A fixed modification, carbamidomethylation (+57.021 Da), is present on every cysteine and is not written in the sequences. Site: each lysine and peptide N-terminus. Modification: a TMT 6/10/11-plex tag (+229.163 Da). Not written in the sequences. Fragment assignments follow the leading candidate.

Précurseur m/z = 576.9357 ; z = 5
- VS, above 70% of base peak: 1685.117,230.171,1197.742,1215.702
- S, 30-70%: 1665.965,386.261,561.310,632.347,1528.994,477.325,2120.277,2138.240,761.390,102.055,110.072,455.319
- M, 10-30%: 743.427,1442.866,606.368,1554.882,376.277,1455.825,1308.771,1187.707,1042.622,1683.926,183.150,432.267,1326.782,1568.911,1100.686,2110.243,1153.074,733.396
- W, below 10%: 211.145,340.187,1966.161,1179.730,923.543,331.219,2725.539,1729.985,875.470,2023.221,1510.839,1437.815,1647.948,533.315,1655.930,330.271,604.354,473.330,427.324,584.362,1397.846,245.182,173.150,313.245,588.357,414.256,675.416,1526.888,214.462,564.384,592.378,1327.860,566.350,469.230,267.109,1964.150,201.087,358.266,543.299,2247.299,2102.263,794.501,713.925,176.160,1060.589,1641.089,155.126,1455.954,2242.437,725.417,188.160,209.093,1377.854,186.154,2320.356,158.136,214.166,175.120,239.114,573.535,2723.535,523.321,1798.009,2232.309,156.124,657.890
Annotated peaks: 376.277 -> y1; 477.325 -> y2; 606.368 -> y3; 743.427 -> y4; 1100.686 -> y5; 1197.742 -> y6; 1326.782 -> y7; 1455.825 -> y8; 1568.911 -> y9; 1665.965 -> y10; 2023.221 -> y11; 2120.277 -> y12; 2320.356 -> y14; 331.219 -> b1; 432.267 -> b2; 561.310 -> b3; 632.347 -> b4; 761.390 -> b5; 1215.702 -> b7; 1554.882 -> b10; 1683.926 -> b11; 2138.240 -> b13; 358.266 -> y1-H2O; 588.357 -> y3-H2O; 725.417 -> y4-H2O; 1179.730 -> y6-H2O; 1308.771 -> y7-H2O; 1437.815 -> y8-H2O; 1647.948 -> y10-H2O; 2102.263 -> y12-H2O; 2232.309 -> y13-NH3; 414.256 -> b2-H2O; 543.299 -> b3-H2O; 533.315 -> a3; 604.354 -> a4; 733.396 -> a5; 1187.707 -> a7; 1526.888 -> a10; 1655.930 -> a11; 2110.243 -> a13; 573.535 -> precursor-NH3^5; 183.150 -> PL-CO internal; 201.087 -> EA internal; 211.145 -> PL internal; 239.114 -> HE-CO internal; 267.109 -> HE internal; 340.187 -> PLE internal; 427.324 -> PK-CO internal; 455.319 -> PK internal; 469.230 -> PLEE internal; 566.350 -> EPK-H2O internal; 584.362 -> EPK internal; 592.378 -> PKH internal; 794.501 -> PKPLE internal; 923.543 -> PKPLEE internal; 102.055 -> immonium E; 110.072 -> immonium H; 230.171 -> tag ion
First choice: TTEAEPKPLEEPKHETK
Assignment confidence: 99%
Mods: only the fixed ones; Molecular formula: C117[13C]16H218N26[15N]4O39; Calculated mass: 2879.6416 Da; Error: +0.2 ppm; Intensity explained: 72%; Protein: Putative RNA-binding protein 15B (RBM15B, Q8NDT2); Residues: 690-706; Protein's organism: Homo sapiens; Measured neutral mass: 2879.642 Da; Stretches of unproven order: none

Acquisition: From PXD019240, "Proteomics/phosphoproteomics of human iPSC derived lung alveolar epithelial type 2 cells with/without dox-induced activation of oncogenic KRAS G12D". Organism of origin: Homo sapiens. Proteins were cut into peptides with trypsin. Instrument for these spectra: Q Exactive HF-X. Peaks come from MaxQuant's processed lists, in which most multiply charged fragments are given as 1+.